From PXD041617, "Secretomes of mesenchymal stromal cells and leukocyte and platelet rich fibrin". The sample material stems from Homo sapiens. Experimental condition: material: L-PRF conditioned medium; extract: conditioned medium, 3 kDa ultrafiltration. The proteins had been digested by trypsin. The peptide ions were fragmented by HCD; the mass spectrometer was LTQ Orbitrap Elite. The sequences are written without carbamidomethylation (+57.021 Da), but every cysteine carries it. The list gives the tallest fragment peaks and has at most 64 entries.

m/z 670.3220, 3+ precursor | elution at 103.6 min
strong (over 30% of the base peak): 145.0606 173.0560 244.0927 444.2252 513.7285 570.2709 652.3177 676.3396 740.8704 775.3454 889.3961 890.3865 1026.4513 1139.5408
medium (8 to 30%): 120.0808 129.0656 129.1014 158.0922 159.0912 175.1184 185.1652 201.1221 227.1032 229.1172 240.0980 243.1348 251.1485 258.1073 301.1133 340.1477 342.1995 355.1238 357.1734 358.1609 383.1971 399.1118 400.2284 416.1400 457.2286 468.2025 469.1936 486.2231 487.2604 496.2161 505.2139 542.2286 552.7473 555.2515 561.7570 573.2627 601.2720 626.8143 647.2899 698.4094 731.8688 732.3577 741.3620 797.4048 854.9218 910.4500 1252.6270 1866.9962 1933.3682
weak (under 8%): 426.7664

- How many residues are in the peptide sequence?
  Residues: 18.

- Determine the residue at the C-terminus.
  It is arginine (R).

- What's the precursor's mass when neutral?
  Take the m/z, subtract 1.00728, multiply what remains by 3, and you get 2007.944 Da.

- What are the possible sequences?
  1. (+43.01)-EQDLEVILHNGACSPGAR: good

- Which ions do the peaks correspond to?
  y(1): 175.1184
y(4): 400.2284
y(5): 487.2604
y(6): 647.2899
y(8): 775.3454
y(9): 889.3961
y(10): 1026.4513
y(10)++: 513.7285
y(11): 1139.5408
y(11)++: 570.2709
y(12): 1252.6270
y(12)++: 626.8143
y(13)++: 676.3396
y(14)++: 740.8704
y(15)++: 797.4048
y(16)++: 854.9218
b(1): 173.0560
b(2): 301.1133
b(3): 416.1400
y(1)-NH3: 158.0922
y(4)-NH3: 383.1971
y(10)-NH3++: 505.2139
y(11)-NH3++: 561.7570
y(14)-H2O++: 731.8688
y(14)-NH3++: 732.3577
b(3)-NH3: 399.1118
a(1): 145.0606
internal-GA: 129.0656
internal-DL-CO: 201.1221
internal-DL: 229.1172
internal-LE: 243.1348
internal-QD: 244.0927
internal-LH: 251.1485
internal-DLE-H2O: 340.1477
internal-LEV: 342.1995
internal-QDL: 357.1734
internal-DLE: 358.1609
internal-DLEV: 457.2286